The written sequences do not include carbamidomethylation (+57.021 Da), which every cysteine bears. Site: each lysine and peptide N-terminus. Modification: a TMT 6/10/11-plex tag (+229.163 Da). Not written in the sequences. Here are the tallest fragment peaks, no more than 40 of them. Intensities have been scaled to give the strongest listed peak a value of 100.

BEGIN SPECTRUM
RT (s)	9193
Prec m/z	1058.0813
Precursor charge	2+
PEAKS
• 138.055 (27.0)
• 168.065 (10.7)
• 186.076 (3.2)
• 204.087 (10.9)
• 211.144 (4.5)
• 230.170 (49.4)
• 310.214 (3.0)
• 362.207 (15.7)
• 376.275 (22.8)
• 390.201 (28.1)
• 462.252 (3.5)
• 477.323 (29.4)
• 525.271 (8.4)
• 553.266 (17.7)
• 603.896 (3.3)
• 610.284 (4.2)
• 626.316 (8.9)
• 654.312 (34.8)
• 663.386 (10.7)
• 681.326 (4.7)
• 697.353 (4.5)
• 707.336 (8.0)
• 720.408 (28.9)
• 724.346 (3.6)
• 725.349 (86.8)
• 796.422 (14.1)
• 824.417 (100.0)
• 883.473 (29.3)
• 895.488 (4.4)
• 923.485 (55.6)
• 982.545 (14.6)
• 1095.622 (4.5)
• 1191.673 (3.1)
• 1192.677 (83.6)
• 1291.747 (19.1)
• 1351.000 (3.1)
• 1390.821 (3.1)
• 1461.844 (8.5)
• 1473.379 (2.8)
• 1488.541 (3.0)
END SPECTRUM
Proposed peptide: CYTAVVPLVYGGETK (99%)
Elemental formula: C91[13C]8H157N19[15N]2O27S
Precursor error: -0.3 ppm
Bond coverage: 13 of 14
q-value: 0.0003
From protein: Immunoglobulin J chain (JCHAIN, P01591)
Organism: Homo sapiens
Neutral mass: 2114.148 Da
Assignments: 211.144 internal PL, 230.170 whole tag, 310.214 internal VPL, 362.207 a1, 376.275 y1, 390.201 b1, 477.323 y2, 525.271 a2, 553.266 b2, 626.316 a3, 654.312 b3, 663.386 y4, 697.353 a4, 707.336 b4-H2O, 720.408 y5, 725.349 b4, 796.422 a5, 824.417 b5, 883.473 y6, 895.488 a6, 923.485 b6, 982.545 y7, 1095.622 y8, 1192.677 y9, 1291.747 y10, 1390.821 y11, 1461.844 y12

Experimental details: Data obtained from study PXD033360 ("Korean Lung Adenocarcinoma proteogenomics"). Organism(s): Homo sapiens. The sample: material: lung tissue; clinical group: never-smoker lung adenocarcinoma without EGFR or ALK alteration; extract: tryptic peptides, high-pH reversed-phase fraction, global proteome; fraction: 10. Protein cleavage by trypsin. Fragmentation: HCD; instrument: Q Exactive.